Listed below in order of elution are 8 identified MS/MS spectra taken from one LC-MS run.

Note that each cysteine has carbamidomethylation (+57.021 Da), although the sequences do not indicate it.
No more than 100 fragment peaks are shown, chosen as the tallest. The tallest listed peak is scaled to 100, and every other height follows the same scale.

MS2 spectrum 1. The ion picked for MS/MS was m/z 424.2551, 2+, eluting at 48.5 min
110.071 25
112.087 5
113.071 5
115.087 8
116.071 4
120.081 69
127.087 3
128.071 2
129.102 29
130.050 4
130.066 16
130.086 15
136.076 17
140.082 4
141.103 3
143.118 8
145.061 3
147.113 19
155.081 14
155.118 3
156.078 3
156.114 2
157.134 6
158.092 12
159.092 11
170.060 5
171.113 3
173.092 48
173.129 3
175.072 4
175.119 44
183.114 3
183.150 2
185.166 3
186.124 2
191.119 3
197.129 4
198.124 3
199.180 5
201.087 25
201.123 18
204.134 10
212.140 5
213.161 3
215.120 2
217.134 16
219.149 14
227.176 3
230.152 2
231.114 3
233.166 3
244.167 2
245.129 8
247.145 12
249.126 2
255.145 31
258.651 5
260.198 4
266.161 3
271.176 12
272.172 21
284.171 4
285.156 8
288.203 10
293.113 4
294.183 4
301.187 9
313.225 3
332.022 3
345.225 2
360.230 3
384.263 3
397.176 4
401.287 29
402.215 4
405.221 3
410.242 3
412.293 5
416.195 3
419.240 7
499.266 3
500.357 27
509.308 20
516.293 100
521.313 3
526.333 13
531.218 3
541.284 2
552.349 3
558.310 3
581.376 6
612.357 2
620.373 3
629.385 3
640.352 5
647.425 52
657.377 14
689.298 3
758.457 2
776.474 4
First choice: AEFVILR (confident, 99%)
Protein's organism: Oryctolagus cuniculus
Fragment assignments: R-NH3 immonium at 112.09, F immonium at 120.08, y1-NH3 at 158.09, a2 at 173.09, y1 at 175.12, b2 at 201.09, y2-NH3 at 271.18, y2 at 288.20, internal FVI at 360.23, y3-NH3 at 384.26, y3 at 401.29, y4 at 500.36, y5 at 647.43, y6-H2O at 758.46, y6 at 776.47
Another precursor seems to contribute: KLAVNMVPFPR [z=3] - y2 at 272.17, b3 at 313.23, b4 at 412.29, y3 at 419.24, y4 at 516.29, b5 at 526.33, b6 at 657.38

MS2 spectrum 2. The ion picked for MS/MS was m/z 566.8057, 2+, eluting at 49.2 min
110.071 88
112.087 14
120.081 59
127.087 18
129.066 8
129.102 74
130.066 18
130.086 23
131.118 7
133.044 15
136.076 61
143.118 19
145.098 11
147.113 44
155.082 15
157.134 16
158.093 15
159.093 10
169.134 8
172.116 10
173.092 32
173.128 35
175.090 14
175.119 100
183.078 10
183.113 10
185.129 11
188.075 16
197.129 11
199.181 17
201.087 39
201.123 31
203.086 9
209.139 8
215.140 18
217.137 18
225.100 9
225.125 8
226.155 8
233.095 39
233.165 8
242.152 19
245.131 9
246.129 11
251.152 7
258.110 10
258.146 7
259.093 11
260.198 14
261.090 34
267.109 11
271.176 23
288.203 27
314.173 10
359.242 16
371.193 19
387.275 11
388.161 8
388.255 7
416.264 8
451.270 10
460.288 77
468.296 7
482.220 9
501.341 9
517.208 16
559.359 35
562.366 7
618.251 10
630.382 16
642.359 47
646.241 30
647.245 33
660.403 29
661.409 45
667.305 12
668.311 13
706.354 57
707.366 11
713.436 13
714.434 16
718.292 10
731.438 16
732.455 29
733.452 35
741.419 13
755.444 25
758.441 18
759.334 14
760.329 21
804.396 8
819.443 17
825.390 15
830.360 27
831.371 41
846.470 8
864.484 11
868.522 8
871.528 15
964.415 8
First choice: MELQEIQLK selected as M+1 (fairly confident, 85%)
Fragment assignments: y1-H2O at 129.10, y1-NH3 at 130.09, y1 at 147.11, a2 at 233.10, y2 at 260.20, b2 at 261.09, y3 at 388.26, y4 at 501.34, y5 at 630.38, y6-NH3 at 741.42, y6 at 758.44, y7 at 871.53

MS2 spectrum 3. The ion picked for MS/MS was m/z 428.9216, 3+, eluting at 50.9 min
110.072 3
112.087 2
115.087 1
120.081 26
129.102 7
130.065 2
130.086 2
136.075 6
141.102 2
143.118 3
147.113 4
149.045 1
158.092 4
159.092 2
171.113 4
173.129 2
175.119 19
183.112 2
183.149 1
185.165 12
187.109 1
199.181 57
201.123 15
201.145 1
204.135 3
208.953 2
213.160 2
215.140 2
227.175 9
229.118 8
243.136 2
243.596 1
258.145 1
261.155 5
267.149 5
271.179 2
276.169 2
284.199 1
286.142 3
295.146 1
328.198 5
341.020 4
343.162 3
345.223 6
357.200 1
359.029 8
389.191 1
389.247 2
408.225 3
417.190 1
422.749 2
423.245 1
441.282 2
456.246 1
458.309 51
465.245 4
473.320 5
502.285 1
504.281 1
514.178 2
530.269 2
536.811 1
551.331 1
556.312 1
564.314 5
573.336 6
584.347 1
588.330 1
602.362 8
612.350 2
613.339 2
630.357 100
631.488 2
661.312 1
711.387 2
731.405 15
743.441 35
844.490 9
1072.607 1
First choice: LVDLLEEGLKR (confident, 99%)
Protein's organism: Oryctolagus cuniculus
Fragment assignments: R-NH3 immonium at 112.09, y1-NH3 at 158.09, y1 at 175.12, a2 at 185.17, b2 at 213.16, y6-H2O²⁺ at 357.20, y7²⁺ at 422.75, precursor-NH3³⁺ at 423.25, y4 at 473.32, y5-H2O at 584.35, y5 at 602.36, y6 at 731.41, y7 at 844.49, y9 at 1072.61
Another precursor seems to contribute: FFVGFGGK [z=2] - y1 at 147.11, y2 at 204.14, y3 at 261.16, b2 at 295.15, y4 at 408.23, y5 at 465.25, y6 at 564.31, y7 at 711.39

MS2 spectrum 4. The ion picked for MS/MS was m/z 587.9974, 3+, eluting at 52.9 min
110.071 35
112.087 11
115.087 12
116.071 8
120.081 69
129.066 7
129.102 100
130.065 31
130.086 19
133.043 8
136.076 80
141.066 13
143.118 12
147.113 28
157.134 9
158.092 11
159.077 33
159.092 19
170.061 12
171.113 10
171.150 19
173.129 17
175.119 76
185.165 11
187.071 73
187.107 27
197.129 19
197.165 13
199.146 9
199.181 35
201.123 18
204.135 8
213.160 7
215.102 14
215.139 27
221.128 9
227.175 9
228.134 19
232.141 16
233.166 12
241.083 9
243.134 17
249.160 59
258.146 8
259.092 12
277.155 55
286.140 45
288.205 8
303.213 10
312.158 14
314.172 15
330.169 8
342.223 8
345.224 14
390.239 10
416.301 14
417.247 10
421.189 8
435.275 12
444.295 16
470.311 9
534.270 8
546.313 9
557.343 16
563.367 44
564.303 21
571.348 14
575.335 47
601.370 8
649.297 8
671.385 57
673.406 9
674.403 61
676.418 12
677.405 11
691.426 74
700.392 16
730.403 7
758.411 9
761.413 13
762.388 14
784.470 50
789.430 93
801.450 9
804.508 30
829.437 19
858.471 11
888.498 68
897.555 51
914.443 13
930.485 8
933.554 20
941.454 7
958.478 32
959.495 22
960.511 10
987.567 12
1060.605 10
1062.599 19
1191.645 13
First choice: KIESLEEEIQFLRK (confident, 99%)
Protein's organism: Oryctolagus cuniculus
Fragment assignments: R-NH3 immonium at 112.09, F immonium at 120.08, y1-H2O at 129.10, y1-NH3 at 130.09, y1 at 147.11, y2 at 303.21, internal IES-H2O at 312.16, internal IES at 330.17, y3 at 416.30, y4 at 563.37, b5 at 571.35, y5-NH3 at 674.40, y5 at 691.43, b6 at 700.39, y6 at 804.51, b7 at 829.44, a8 at 930.49, y7 at 933.55, b8-NH3 at 941.45, b8 at 958.48, y8 at 1062.60, y9 at 1191.65
Another precursor seems to contribute: LYLINSPVVR [z=2] - y1 at 175.12, b2 at 277.16, b3 at 390.24, y4 at 470.31, y5 at 557.34, y6 at 671.39, y7 at 784.47, b7 at 801.45, y8 at 897.56

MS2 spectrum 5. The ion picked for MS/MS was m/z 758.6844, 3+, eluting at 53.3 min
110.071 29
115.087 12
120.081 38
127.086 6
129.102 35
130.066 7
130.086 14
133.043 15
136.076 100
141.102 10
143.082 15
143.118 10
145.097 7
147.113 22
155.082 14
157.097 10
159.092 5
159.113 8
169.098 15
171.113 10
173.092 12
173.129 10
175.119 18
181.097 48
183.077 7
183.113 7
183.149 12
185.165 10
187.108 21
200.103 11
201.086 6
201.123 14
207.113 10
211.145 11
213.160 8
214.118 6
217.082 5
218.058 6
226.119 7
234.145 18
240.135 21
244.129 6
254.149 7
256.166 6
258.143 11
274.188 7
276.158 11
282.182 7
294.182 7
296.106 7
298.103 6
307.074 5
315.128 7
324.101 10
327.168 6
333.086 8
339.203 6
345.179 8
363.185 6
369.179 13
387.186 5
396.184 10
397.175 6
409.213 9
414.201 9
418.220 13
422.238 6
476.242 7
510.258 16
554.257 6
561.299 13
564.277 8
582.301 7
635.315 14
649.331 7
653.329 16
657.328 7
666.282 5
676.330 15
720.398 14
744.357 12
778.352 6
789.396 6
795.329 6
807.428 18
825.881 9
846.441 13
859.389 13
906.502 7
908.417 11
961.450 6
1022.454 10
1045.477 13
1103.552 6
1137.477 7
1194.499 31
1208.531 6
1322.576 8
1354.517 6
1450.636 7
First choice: SENQGQTFTCGSAVSPITDFK (confident, 99%)
Protein's organism: Oryctolagus cuniculus
Fragment assignments: F immonium at 120.08, y1-H2O at 129.10, y1-NH3 at 130.09, C(cam) immonium at 133.04, y1 at 147.11, b2 at 217.08, y2 at 294.18, y3 at 409.21, y4 at 510.26, y11²⁺ at 561.30, y6 at 720.40, y7 at 807.43, y8 at 906.50, y17²⁺ at 908.42
Another precursor seems to contribute: YCGDYDSFFESK [z=2] - y2 at 234.15, b2 at 324.10, y5 at 657.33, y6 at 744.36, y7 at 859.39, y8 at 1022.45, y9 at 1137.48, y10 at 1194.50

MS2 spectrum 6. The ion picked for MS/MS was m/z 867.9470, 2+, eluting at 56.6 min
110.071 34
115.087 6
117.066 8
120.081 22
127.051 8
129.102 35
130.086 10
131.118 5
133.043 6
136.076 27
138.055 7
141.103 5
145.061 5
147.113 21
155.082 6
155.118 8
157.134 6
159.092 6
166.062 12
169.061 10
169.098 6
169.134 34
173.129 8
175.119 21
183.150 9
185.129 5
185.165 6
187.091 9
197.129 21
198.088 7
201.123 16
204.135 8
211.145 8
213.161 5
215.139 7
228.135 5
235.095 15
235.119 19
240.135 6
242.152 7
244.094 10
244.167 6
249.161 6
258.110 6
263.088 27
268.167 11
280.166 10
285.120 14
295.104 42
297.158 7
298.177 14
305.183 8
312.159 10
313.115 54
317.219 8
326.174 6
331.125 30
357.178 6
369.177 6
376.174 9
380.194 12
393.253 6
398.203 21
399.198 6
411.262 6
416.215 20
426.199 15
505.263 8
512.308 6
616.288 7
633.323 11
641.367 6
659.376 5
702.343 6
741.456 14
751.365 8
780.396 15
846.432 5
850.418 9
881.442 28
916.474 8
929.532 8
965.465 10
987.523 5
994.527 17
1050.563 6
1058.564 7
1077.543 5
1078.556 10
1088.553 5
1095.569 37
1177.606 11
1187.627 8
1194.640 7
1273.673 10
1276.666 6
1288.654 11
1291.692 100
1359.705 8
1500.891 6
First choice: EGGSIPVTLTFQEATGK (confident, 99%)
Protein's organism: Oryctolagus cuniculus
Fragment assignments: F immonium at 120.08, y1-H2O at 129.10, y1-NH3 at 130.09, y1 at 147.11, b2-H2O at 169.06, y2 at 204.14, b3 at 244.09, internal SIP-H2O at 280.17, internal SIP at 298.18, y3 at 305.18, b4-H2O at 313.12, b4 at 331.13, internal IPVT at 411.26, b5-H2O at 426.20, y5 at 505.26, internal PVTLT at 512.31, y6-NH3 at 616.29, y6 at 633.32, internal PVTLTF at 659.38, y7 at 780.40, y8 at 881.44, y9 at 994.53, y10-H2O at 1077.54, y10-NH3 at 1078.56, y10 at 1095.57, y11-NH3 at 1177.61, y11 at 1194.64, y12-H2O at 1273.67, y12 at 1291.69, b13 at 1359.71

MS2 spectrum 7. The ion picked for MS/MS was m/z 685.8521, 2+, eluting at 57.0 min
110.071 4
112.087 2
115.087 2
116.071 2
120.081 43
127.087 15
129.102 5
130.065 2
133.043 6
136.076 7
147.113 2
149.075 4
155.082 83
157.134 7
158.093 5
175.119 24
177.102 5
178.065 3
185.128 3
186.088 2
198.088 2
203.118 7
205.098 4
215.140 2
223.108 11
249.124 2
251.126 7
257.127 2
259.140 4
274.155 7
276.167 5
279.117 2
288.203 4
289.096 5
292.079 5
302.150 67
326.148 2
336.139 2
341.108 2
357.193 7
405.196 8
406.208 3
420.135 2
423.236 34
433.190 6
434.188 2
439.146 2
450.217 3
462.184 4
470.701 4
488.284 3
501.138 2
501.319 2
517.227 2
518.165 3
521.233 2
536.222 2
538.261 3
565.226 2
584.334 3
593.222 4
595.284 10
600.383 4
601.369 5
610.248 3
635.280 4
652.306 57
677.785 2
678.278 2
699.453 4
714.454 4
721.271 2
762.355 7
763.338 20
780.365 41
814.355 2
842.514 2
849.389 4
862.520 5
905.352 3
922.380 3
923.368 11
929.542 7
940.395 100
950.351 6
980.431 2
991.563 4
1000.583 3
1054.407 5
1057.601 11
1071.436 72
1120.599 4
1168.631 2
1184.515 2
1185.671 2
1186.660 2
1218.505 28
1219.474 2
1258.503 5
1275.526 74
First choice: SYEEYVVNIVR (fairly confident, 90%)
Protein's organism: Oryctolagus cuniculus
Fragment assignments: R-NH3 immonium at 112.09, Y immonium at 136.08, y1-NH3 at 158.09, y1 at 175.12, a2 at 223.11, y4 at 501.32, y5 at 600.38, y6 at 699.45, y7 at 862.52, y8 at 991.56, y9 at 1120.60
Another precursor seems to contribute: ALQGASQIIAEIR [z=2] - b2 at 185.13, y2 at 288.20, y4 at 488.28, y5 at 601.37, y6 at 714.45, y7 at 842.51, y8 at 929.54, y9 at 1000.58, y10 at 1057.60

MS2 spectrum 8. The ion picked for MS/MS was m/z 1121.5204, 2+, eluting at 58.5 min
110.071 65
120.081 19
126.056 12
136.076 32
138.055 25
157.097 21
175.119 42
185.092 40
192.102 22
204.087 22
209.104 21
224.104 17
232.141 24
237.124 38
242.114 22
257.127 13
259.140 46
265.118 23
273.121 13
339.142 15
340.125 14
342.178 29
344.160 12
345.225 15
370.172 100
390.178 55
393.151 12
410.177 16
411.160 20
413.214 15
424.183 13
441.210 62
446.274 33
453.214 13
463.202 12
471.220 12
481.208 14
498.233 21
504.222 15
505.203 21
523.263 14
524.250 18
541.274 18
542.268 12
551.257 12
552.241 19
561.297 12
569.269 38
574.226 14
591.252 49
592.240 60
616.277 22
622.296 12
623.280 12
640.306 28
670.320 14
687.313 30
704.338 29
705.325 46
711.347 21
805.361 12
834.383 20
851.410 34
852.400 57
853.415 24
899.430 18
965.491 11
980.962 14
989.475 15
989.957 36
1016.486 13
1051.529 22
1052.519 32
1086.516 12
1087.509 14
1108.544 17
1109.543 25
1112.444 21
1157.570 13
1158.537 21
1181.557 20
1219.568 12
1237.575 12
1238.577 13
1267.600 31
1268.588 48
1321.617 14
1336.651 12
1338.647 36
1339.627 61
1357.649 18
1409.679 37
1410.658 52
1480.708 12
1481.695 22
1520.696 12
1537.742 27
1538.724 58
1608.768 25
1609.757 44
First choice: YTPSGQAGAAASESLFISNHAY (confident, 99%)
Protein's organism: Oryctolagus cuniculus
Fragment assignments: H immonium at 110.07, F immonium at 120.08, Y immonium at 136.08, internal PSG-H2O at 224.10, a2 at 237.12, internal PSG at 242.11, internal GQA at 257.13, b2 at 265.12, internal SGQ at 273.12, internal SNH at 339.14, b3-H2O at 344.16, internal PSGQ at 370.17, y3 at 390.18, internal PSGQA at 441.21, internal PSGQAG at 498.23, y4 at 504.22, y5-NH3 at 574.23, y5 at 591.25, b6-H2O at 616.28, b7-H2O at 687.31, y6 at 704.34, b7 at 705.33, y7-NH3 at 834.38, y7 at 851.41, y20-NH3²⁺ at 980.96, y20²⁺ at 989.48, y9 at 1051.53, y11 at 1267.60, y12-NH3 at 1321.62, y12 at 1338.65, y13 at 1409.68, y14 at 1480.71, b16-H2O at 1520.70, y15 at 1537.74, b16 at 1538.72, y16 at 1608.77

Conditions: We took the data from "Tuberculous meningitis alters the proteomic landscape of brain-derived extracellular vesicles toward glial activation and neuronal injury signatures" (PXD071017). The sample was sourced from Oryctolagus cuniculus. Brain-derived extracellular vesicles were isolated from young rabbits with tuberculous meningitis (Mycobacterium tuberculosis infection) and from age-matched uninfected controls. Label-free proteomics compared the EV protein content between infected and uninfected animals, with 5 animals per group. Experimental condition: material: brain-derived extracellular vesicles. Cleaved with trypsin. For these measurements the instrument was Orbitrap Exploris 240.